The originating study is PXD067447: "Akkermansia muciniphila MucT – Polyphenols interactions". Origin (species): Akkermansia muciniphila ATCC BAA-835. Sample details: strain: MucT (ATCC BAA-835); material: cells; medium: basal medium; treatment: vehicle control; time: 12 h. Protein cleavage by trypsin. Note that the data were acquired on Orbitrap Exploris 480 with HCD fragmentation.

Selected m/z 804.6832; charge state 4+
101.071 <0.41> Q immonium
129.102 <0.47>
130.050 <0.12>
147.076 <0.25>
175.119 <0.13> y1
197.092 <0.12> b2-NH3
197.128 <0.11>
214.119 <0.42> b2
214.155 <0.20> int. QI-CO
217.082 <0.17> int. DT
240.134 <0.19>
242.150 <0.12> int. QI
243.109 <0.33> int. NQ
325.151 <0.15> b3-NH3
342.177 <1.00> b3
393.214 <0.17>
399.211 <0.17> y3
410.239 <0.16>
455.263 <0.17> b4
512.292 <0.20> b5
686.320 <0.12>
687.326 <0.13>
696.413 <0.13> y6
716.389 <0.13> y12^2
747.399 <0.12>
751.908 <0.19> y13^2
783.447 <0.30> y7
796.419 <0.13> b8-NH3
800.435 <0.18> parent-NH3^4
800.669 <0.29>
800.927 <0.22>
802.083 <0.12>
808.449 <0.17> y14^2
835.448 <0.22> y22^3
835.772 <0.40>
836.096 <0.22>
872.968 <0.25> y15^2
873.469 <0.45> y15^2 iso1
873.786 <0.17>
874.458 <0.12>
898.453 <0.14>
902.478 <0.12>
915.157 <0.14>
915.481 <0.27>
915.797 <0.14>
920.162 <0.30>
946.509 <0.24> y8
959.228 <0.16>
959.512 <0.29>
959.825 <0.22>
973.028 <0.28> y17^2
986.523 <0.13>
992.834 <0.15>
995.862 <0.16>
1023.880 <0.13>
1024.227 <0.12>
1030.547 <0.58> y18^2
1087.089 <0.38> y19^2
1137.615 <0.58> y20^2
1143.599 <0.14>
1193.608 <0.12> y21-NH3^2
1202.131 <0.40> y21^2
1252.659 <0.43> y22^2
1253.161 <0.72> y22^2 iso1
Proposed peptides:
* VNQIGSLTETLDTVELAKDNKYSAIISHR (0.99)
Mods: none
Calculated mass: 3214.6834 Da
Intensity explained: 61%
Backbone bonds with an ion: 19 of 28
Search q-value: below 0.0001
Stretches of unproven order: V1-N2, S6-L7, T13-V14, K18-K21, A24-I26, S27-H28